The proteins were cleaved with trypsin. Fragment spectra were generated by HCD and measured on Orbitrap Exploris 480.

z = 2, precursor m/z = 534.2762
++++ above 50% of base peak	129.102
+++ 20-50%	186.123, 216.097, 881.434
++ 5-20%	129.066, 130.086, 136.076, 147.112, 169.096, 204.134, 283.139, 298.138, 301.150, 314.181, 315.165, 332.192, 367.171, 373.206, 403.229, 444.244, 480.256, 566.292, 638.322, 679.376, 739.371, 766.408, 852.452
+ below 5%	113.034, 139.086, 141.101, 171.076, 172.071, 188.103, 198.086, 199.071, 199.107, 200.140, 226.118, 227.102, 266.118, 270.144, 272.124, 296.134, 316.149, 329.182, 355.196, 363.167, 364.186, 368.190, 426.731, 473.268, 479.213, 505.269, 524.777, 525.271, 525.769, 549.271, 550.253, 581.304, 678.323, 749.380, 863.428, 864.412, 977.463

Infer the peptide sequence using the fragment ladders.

At charge 2+, a precursor m/z of 534.2762 gives a neutral mass of 1066.538 Da.

From the C-terminus, the y series, with water plus one proton (19.018) as its origin:
y1 147.112: +128.094 = K
y3 373.206: +226.094 = a gap (could be E + P, in either order)
y4 444.244: +71.038 = A
y5 581.304: +137.060 = H
y6 638.322: +57.018 = G
y7 739.371: +101.049 = T
y8 852.452: +113.081 = L/I
Mass difference, last y ion to MH+: 215.09 = a gap (could be N + T, or Q + S, in either order)

b series | from N-terminus | start H+ (1.007):
b2 216.097: +215.090 = a gap (could be N + T, or Q + S, in either order)
b3 329.182: +113.085 = L/I

Sequence with mass gaps: <gap 215.090>LTGHA<gap 226.094>K. Read L as L or I.

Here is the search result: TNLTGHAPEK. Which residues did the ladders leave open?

215.090 Da is TN, whose residues add up to 215.091.
226.094 Da is PE, whose residues add up to 226.095.
Its calculated mass is 1066.541 Da, and the precursor gives 1066.538.

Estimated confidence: secure, 99%
Fragment ions: 147.112 is y1, 373.206 is y3, 444.244 is y4, 581.304 is y5, 638.322 is y6, 739.371 is y7, 852.452 is y8, 426.731 is y8++, 216.097 is b2, 329.182 is b3, 129.102 is y1-H2O, 130.086 is y1-NH3, 355.196 is y3-H2O, 198.086 is b2-H2O, 199.071 is b2-NH3, 678.323 is b7-NH3, 188.103 is a2, 525.271 is parent-H2O++, 296.134 is TGH internal, 298.138 is APE internal, 367.171 is TGHA internal, 525.769 is parent-H2O++ iso1